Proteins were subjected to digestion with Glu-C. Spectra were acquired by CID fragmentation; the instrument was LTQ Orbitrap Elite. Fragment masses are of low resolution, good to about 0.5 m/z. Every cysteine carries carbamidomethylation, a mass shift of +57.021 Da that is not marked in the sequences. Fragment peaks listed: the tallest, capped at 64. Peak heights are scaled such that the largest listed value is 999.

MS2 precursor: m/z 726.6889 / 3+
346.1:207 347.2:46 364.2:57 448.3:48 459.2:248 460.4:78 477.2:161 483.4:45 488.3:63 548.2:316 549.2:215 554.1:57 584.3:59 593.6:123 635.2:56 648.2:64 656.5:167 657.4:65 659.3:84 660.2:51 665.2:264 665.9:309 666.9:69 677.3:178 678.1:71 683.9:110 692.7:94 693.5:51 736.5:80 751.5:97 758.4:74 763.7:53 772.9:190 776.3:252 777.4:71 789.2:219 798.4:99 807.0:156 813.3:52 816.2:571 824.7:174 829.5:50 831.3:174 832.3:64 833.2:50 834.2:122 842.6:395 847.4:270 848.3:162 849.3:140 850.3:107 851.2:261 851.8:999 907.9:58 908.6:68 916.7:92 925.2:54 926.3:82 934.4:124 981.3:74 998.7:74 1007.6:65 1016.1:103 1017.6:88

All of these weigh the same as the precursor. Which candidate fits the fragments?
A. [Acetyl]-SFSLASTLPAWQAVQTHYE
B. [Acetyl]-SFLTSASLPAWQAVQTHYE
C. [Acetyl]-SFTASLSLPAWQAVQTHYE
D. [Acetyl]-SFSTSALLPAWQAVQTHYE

Answer: A
Matched b and y ion counts: 19 for A, 12 for B, 12 for C and 14 for D.

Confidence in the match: 0.99
Assignments:
- 851.8: y15^2+
- 816.2: y14^2+
- 548.2: b5
- 847.4: y7
- 665.2: y11^2+
- 776.3: y6
- 459.2: b4-18
- 549.2: y4
- 346.1: b3-18
- 677.3: y5
- 831.3: b8-18
- 848.3: y7 isotope
- 477.2: b4
- 934.4: b17^2+
- 1016.1: b18^2+ or y18-18^2+
- 751.5: b14^2+
- 1017.6: b10
- 460.4: b4-18 isotope
- 777.4: y6 isotope
- 678.1: y5 isotope
- 832.3: b8-18 isotope
- 907.9: y16^2+
- 364.2: b3
- 635.2: b6